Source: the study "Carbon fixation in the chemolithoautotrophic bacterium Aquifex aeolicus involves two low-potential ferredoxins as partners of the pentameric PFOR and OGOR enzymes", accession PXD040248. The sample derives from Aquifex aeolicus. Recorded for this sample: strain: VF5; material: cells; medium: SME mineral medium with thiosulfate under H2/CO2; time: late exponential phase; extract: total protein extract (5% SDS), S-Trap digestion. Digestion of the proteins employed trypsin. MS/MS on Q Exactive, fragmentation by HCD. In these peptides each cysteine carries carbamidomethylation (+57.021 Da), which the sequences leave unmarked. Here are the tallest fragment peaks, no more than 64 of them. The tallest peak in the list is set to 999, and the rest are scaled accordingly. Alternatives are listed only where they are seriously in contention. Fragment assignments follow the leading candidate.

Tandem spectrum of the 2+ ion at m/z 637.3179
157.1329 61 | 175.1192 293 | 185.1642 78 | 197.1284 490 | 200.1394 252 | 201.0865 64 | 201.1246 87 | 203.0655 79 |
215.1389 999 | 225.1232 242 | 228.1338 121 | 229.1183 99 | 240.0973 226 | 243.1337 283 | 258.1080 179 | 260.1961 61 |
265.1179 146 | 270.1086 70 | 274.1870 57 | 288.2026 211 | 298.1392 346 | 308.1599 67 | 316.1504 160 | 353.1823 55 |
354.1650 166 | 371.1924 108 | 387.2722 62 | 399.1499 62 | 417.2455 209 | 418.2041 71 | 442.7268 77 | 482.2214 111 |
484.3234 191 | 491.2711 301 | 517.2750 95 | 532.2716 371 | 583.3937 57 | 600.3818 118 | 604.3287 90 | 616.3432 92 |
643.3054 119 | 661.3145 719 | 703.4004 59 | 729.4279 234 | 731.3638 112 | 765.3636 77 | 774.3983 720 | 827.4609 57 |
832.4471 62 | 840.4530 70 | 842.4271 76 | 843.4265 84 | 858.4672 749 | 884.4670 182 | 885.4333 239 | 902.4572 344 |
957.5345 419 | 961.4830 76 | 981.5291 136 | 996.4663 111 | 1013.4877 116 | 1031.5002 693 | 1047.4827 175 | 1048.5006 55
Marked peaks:
| m/z | ion |
|---|---|
| 175.1192 | y1 |
| 288.2026 | y2 |
| 417.2455 | y3 |
| 532.2716 | y4 |
| 661.3145 | y5 |
| 774.3983 | y6 |
| 902.4572 | y7 |
| 1031.5002 | y8 |
| 243.1337 | b2 |
| 643.3054 | y5-H2O |
| 885.4333 | y7-NH3 |
| 442.7268 | y7-H2O(2+) |
| 1013.4877 | y8-H2O |
| 225.1232 | b2-H2O |
| 354.1650 | b3-H2O |
| 482.2214 | b4-H2O |
| 215.1389 | a2 |
| 240.0973 | internal EQ-H2O |
| 258.1080 | internal EQ |
| 353.1823 | internal IEQ-H2O |
| 371.1924 | internal IEQ |
Candidates, best first:
1. EIEQLEDELR - 0.99
Elemental formula: C53H88N14O22; Mass error: +1.2 ppm; Matched intensity: 51%; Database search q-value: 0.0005; Source protein: Uncharacterized protein aq_157 (aq_157, O66547); Taxon: Aquifex aeolicus
Probable second peptide in the scan: DSLVEENVIVR (2+, m/z 636.84): b2 203.0655, y2 274.1870, b3 316.1504, y3 387.2722, y5 600.3818, y6 729.4279, y7 858.4672, y8 957.5345